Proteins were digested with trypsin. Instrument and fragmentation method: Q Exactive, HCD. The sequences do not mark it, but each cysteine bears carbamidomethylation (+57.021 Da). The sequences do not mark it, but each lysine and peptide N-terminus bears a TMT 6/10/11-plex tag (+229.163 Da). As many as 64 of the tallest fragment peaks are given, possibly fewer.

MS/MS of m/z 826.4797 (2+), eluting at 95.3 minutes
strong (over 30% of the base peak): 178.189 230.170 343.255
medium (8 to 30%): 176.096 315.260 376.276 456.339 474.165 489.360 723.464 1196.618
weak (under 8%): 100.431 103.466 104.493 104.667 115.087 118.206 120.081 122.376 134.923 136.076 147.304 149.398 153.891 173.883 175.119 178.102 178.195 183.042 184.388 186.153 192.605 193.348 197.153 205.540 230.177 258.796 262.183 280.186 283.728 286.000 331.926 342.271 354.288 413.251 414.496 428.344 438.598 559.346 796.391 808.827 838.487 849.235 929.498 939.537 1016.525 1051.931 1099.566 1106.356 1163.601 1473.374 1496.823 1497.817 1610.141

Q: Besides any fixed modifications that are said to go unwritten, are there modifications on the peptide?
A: No, there is none to report.

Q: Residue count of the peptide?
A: 10 residues in total.

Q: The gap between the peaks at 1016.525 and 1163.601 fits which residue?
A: Difference 147.076, in line with phenylalanine (F) (residue mass 147.068).

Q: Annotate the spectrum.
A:
cleaved tag 230.17
b(1) 343.26
b(2) 456.34
y(8) 1196.62
a(1) 315.26
y(1) 376.28
y(4) 723.46
y(2) 489.36
internal-PCTD 474.17
b(6) 929.50
b(7) 1016.53
y(6) 939.54
a(2) 428.34
y(7) 1099.57
b(8) 1163.60
y(5) 838.49
Imm-F 120.08

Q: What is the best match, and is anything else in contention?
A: {"ILPCTDSFIK": 0.99}